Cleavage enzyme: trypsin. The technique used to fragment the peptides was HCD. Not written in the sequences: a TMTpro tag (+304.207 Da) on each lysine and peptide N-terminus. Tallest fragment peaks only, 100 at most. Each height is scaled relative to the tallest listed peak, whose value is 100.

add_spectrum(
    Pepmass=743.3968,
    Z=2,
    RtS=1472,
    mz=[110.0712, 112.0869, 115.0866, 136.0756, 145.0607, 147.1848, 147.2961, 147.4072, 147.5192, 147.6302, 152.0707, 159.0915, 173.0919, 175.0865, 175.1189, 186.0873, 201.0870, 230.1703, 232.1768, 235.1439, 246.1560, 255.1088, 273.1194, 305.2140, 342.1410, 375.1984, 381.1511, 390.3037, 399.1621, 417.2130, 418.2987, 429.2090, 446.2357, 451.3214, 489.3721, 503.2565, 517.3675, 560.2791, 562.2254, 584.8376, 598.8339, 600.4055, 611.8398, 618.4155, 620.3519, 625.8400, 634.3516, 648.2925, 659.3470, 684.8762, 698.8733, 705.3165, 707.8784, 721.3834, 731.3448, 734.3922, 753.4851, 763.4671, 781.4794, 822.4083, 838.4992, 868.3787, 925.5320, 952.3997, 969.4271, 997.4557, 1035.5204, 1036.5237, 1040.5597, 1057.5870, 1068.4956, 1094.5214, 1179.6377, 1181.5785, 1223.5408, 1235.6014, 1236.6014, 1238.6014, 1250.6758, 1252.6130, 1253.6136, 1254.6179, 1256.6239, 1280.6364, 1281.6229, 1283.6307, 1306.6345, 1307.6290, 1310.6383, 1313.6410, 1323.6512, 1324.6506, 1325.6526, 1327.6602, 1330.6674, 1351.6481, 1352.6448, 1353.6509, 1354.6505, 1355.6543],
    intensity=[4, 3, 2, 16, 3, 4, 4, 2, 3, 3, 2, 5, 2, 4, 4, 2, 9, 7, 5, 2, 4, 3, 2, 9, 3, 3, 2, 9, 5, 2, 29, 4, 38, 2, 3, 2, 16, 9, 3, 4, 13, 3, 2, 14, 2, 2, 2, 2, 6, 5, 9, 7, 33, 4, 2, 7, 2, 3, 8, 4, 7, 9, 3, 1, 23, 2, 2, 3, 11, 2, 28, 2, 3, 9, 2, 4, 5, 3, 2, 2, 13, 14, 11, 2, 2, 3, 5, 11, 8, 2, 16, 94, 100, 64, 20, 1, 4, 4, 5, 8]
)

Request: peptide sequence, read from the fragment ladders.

The precursor has m/z 743.3968 and charge 2+, which gives a neutral mass of 1484.779 Da.

The y ions, taken from the C-terminus, build up from water plus a proton (19.018):
y(n) 446.2357: +427.2179 = residues not identified by this step
y(n) 648.2925: +202.0568 = a gap that may be D + S (this step gives no order)
y(n) 705.3165: +57.0240 = G
y(n) 868.3787: +163.0622 = Y
y(n) 969.4271: +101.0484 = T
y(n) 1068.4956: +99.0685 = V
How far from the last y ion to MH+? 417.29 = L/I with the terminal +304.21

The b series is read from the N-terminus and starts from a proton (1.007):
b1 418.2987: +417.2914 = L/I with the terminal +304.21
b2 517.3675: +99.0688 = V
b3 618.4155: +101.0480 = T
b4 781.4794: +163.0639 = Y
b5 838.4992: +57.0198 = G
b6 925.5320: +87.0328 = S
b7 1040.5597: +115.0277 = D
From the last b ion to the whole peptide (MH+, less water): 427.22 = residues not identified by this step

Partial sequence: LVTYGSD<gap 427.2179>. L = Leu or Ile.

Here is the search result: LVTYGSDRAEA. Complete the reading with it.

- RAEA: calculated 427.218, observed 427.2179
The peptide's calculated mass is 1484.780 Da.

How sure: 0.99
Peaks accounted for:
| m/z | ion |
|---|---|
| 446.2357 | y4 |
| 648.2925 | y6 +SD |
| 705.3165 | y7 +G |
| 868.3787 | y8 +Y |
| 969.4271 | y9 +T |
| 1068.4956 | y10 +V |
| 418.2987 | b1 +L |
| 517.3675 | b2 +V |
| 618.4155 | b3 +T |
| 781.4794 | b4 +Y |
| 838.4992 | b5 +G |
| 925.5320 | b6 +S |
| 1040.5597 | b7 +D |
| 598.8339 | b8(2+) +R |
| 634.3516 | b9(2+) +A |
| 698.8733 | b10(2+) +E |
| 201.0870 | y2-H2O |
| 429.2090 | y4-NH3 |
| 952.3997 | y9-NH3 |
| 600.4055 | b3-H2O |
| 763.4671 | b4-H2O |
| 1179.6377 | b8-NH3 |
| 1250.6758 | b9-NH3 |
| 625.8400 | b9-NH3(2+) |
| 390.3037 | a1 |
| 489.3721 | a2 |
| 753.4851 | a4 |
| 734.3922 | parent-H2O(2+) |
| 112.0869 | imm. R-NH3 |
| 136.0756 | imm. Y |
| 305.2140 | cleaved tag |